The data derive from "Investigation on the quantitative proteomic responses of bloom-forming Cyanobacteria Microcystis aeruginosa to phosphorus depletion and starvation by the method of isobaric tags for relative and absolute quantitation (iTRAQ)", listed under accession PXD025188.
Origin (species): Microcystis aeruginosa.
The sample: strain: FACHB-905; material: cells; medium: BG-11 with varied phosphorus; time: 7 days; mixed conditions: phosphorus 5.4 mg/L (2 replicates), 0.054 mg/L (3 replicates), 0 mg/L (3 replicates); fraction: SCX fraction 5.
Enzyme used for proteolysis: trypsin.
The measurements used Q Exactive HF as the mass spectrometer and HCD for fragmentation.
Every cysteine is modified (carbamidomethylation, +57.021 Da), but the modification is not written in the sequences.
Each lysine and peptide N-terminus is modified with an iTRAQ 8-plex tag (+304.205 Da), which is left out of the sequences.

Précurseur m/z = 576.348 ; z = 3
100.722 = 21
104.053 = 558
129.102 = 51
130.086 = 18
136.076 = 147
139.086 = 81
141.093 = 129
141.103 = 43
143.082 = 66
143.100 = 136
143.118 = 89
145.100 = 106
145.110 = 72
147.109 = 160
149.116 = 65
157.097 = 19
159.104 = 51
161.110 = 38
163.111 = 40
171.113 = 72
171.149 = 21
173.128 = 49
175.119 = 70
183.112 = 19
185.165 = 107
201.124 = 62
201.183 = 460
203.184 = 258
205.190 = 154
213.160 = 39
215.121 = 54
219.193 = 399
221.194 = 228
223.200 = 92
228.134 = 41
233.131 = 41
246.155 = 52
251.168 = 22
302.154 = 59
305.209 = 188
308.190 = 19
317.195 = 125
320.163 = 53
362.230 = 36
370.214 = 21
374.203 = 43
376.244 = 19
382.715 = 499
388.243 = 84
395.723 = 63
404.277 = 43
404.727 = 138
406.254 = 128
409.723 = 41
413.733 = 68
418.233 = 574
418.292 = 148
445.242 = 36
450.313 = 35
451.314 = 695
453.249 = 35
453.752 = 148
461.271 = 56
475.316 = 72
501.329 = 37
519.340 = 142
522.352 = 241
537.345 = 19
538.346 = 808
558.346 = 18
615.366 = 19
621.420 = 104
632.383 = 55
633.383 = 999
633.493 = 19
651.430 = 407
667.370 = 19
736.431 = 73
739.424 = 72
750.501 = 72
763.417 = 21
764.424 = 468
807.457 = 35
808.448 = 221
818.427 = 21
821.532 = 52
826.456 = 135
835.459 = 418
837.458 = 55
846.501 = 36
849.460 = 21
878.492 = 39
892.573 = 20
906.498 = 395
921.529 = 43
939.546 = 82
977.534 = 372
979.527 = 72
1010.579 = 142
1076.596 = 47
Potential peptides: {"TLNMAAAVISK": "almost certain, 99%"}
Mods: only the fixed ones
Formula: C62[13C]14H135N19[15N]2O21S
Intensity explained: 47%
Protein: Acetolactate synthase (ilvB, B0JPB2)
Position in protein: 188-198
Protein's organism: Microcystis aeruginosa
Measured neutral mass: 1726.022 Da
Peaks accounted for: immonium M at 104.053, internal-AA at 143.082, internal-AV-CO at 143.118, internal-AV at 171.113, internal-VI-CO at 185.165, internal-VI at 213.160, internal-LN at 228.134, tag ion at 305.209, b1 at 406.254, y1 at 451.314, b2-H2O at 501.329, b2 at 519.340, y2 at 538.346, b3-H2O at 615.366, b3 at 633.383, y3 at 651.430, a4 at 736.431, y4 at 750.501, b4 at 764.424, b5-NH3 at 818.427, y5 at 821.532, b5 at 835.459, y6 at 892.573, b6 at 906.498, b7 at 977.534, b8 at 1076.596